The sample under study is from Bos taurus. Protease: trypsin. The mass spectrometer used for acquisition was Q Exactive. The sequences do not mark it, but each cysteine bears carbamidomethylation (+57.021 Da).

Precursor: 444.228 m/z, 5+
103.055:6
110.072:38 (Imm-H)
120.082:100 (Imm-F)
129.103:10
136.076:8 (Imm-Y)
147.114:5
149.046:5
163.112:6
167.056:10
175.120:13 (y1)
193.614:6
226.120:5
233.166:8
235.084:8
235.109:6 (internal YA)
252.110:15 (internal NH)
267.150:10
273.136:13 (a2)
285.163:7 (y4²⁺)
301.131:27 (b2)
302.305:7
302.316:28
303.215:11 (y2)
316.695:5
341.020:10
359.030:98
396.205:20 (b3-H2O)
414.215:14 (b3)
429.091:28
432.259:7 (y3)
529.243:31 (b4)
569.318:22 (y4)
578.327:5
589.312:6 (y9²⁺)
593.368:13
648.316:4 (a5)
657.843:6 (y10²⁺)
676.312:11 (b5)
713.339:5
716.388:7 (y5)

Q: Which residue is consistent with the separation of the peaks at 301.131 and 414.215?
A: A difference of 113.084 is observed; it matches leucine or isoleucine (L/I), residue mass 113.084.

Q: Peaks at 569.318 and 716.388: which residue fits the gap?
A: The separation is 147.070, consistent with phenylalanine (F) at residue mass 147.068.

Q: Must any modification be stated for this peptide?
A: None to report.

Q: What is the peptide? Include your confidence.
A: HYLDFINHYANLFHEKR, 99%

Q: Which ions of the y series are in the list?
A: y1, y2, y3, y4, y5, y9 and y10.

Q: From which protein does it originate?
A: Cytoplasmic dynein 1 heavy chain 1 (DYNC1H1, E1BDX8), residues 3200 to 3216.